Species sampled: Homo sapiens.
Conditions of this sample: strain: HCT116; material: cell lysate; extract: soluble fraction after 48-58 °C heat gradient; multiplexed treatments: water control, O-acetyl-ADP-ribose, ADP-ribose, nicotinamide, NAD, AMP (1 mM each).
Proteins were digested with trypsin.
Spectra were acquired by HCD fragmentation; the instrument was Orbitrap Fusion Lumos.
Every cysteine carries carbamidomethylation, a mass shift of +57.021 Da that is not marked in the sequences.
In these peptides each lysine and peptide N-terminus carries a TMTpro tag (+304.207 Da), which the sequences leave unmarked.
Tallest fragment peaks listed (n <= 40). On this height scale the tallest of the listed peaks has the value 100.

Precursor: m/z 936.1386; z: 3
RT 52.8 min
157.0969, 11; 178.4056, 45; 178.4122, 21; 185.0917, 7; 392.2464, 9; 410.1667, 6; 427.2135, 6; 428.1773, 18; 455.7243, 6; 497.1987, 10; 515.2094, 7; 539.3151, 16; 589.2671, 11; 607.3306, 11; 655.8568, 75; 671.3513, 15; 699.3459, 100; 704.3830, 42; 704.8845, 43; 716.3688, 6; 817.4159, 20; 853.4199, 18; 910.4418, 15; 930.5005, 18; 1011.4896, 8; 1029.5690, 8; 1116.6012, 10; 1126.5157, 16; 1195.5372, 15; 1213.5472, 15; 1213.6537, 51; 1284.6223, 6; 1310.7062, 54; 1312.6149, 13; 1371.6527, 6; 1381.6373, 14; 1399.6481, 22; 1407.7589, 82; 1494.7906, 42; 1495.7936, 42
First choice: SFCPGGTDSVSPPPSVITQENLGR
Confidence in the match: 99%
PTMs: only the fixed ones; Precursor mass error: +0.4 ppm; Bonds covered: 17 of 23; Source protein: (E3-independent) E2 ubiquitin-conjugating enzyme (UBE2O, Q9C0C9); Position in protein: 312-335; Organism: Homo sapiens; Precursor neutral mass: 2805.394 Da; Order taken from the database: P4-G5, Q19-R24
Ion assignments: internal SP-CO 157.10, internal SP 185.09, b1 392.25, internal PGGTD 428.18, internal PGGTDS 515.21, b2 539.32, y11++ 607.33, y12++ 655.86, a3 671.35, b3 699.35, y13++ 704.38, y13++ iso1 704.88, y6 716.37, y7 817.42, b5 853.42, b6 910.44, y8 930.50, b7 1011.49, y9 1029.57, y10 1116.60, b8 1126.52, b9-H2O 1195.54, b9 1213.55, y11 1213.65, a10 1284.62, y12 1310.71, b10 1312.61, a11 1371.65, b11-H2O 1381.64, b11 1399.65, y13 1407.76, y14 1494.79, y14 iso1 1495.79